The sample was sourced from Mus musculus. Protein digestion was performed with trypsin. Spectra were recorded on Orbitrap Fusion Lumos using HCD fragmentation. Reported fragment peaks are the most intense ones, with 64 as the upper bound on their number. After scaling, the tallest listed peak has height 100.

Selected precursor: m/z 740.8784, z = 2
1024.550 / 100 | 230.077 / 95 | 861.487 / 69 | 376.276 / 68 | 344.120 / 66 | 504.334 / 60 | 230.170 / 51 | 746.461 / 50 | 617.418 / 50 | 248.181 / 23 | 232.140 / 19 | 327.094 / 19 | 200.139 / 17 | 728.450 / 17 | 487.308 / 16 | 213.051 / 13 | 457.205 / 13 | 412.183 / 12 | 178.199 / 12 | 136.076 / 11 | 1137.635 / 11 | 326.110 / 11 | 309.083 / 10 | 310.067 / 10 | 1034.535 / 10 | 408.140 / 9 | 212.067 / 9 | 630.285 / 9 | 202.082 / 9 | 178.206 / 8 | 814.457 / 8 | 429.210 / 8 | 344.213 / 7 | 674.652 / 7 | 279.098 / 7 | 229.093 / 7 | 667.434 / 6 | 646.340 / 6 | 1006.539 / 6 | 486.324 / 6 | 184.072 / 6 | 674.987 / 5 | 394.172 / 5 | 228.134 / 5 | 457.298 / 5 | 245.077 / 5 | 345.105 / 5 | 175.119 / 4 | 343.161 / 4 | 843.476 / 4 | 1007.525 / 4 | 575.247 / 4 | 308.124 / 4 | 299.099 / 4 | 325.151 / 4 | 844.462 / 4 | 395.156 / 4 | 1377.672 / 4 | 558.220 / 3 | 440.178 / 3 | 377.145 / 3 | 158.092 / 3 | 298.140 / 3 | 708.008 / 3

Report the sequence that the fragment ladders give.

A precursor at m/z 740.8784 with charge 2+ means a neutral mass of 1479.742 Da.

With water plus a proton (19.018) as the starting point, the y ladder from the C-terminus reads:
y1 376.276: +357.258 = K(+229.16)
y2 504.334: +128.058 = Q
y3 617.418: +113.084 = L/I
y4 746.461: +129.043 = E
y5 861.487: +115.026 = D
y6 1024.550: +163.063 = Y
y7 1137.635: +113.085 = L/I
From the final y ion to the full peptide (MH+): 343.11 = an unresolved gap

b series, read from the N-terminus, starting from a proton (1.007):
b2 230.077: +229.070 = a gap that fits D + N (order open)
b3 344.120: +114.043 = N
b4 457.205: +113.085 = L/I

These steps get as far as [229.070 Da]NLYDELQK[TMT6plex], leaving the gaps open. Any L could be I.

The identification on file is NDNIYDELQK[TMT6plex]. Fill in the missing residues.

229.070 Da is ND, whose residues add up to 229.070.
The whole peptide comes to 1479.741 Da, against 1479.742 measured.

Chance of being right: 0.99
Annotation: 136.076 = Y immonium | 200.139 = internal NI-28 | 202.082 = a2 | 212.067 = b2-18 | 213.051 = b2-17 | 228.134 = internal NI | 230.077 = b2 | 230.170 = tag ion | 245.077 = internal DE | 279.098 = internal YD | 326.110 = b3-18 | 327.094 = b3-17 | 343.161 = internal DNI | 344.120 = b3 | 376.276 = y1 | 408.140 = internal YDE | 429.210 = a4 | 440.178 = b4-17 | 457.205 = b4 | 486.324 = y2-18 | 487.308 = y2-17 | 504.334 = y2 | 617.418 = y3 | 728.450 = y4-18 | 746.461 = y4 | 843.476 = y5-18 | 844.462 = y5-17 | 861.487 = y5 | 1006.539 = y6-18 | 1007.525 = y6-17 | 1024.550 = y6 | 1137.635 = y7